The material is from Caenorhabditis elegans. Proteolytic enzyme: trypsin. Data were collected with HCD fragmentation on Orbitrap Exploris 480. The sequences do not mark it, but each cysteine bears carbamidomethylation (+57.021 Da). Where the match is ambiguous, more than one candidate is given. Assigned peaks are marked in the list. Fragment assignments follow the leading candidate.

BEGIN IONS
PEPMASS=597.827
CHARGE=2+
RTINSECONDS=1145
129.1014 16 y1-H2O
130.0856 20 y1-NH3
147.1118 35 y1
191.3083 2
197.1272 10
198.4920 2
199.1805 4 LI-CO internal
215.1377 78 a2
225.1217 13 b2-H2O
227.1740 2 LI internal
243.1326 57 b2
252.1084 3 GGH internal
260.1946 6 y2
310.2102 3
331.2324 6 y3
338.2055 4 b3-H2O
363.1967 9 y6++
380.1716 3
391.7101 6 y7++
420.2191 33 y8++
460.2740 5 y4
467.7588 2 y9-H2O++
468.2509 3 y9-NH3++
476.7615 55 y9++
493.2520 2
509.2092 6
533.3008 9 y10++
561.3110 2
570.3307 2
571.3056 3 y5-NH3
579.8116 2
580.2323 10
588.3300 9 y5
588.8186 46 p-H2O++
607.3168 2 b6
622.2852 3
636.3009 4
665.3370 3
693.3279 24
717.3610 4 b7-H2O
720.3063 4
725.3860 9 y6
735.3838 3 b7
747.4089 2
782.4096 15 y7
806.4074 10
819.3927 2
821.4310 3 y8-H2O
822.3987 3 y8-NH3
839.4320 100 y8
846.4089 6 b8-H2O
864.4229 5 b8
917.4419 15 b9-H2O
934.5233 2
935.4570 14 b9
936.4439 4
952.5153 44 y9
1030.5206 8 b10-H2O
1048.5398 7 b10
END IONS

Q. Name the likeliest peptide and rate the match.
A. ELIGGHQEAIK, near certain

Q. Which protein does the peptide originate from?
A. HoloCentric chromosome binding Protein (hcp-1, O76447), residues 349 to 359.

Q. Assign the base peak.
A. Peak m/z 839.4320 -> y8: the last 8 residues (GGHQEAIK), charge 1+.

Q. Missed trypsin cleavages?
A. The peptide contains none.

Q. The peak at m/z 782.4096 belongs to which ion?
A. That's y7 at m/z 782.4096, in other words the last 7 residues (GHQEAIK), charge 1+.